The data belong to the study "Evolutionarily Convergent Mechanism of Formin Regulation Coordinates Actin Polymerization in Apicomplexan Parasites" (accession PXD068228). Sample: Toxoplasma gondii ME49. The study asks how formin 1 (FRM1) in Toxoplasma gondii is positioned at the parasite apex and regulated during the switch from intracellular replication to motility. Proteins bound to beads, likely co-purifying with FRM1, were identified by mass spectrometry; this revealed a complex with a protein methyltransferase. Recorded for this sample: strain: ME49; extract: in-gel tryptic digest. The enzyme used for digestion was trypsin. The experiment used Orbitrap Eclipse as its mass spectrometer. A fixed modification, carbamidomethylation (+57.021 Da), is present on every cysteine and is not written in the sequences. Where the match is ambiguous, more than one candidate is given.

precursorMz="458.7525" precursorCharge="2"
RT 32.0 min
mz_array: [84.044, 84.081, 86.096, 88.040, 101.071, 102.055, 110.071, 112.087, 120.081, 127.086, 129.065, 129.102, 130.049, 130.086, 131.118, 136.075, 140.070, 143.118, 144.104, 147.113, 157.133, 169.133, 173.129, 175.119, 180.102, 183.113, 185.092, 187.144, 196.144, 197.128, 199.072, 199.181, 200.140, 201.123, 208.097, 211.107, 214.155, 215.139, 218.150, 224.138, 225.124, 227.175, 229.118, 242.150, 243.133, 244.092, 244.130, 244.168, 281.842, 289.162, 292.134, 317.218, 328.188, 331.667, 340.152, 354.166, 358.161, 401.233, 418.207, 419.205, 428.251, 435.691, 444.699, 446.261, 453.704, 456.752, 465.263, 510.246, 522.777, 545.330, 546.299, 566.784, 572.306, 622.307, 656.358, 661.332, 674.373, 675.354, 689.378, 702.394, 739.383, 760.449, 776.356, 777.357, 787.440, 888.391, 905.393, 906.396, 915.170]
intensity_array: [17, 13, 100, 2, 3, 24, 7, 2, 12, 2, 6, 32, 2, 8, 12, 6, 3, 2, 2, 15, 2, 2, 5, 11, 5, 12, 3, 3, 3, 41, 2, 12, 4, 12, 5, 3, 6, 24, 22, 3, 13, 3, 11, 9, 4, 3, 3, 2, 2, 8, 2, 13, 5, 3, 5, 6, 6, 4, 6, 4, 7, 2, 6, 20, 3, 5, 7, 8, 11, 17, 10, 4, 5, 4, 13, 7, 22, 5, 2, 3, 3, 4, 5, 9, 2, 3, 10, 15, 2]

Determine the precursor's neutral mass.
915.490 Da, where the mass equals 2 times (m/z − 1.00728).

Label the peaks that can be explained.
y1 +K = 147.113, y2 +A = 218.150, y3 +V = 317.218, y4 +E = 446.261, y5 +V = 545.330, y6 +E = 674.373, b2 +EL = 243.133, y1-H2O = 129.102, y1-NH3 = 130.086, y2-H2O = 200.140, y2-NH3 = 201.123, y4-H2O = 428.251, y6-H2O = 656.358, b2-H2O = 225.124, b3-H2O = 354.166, a1 = 102.055, a2 = 215.139, EV-H2O internal = 211.107, EV internal = 229.118, VEV internal = 328.188, EVE-H2O internal = 340.152, EVE internal = 358.161, immonium E-H2O = 84.044, immonium K-NH3 = 84.081, immonium L/I = 86.096

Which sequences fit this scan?
ELEVEVAK - confident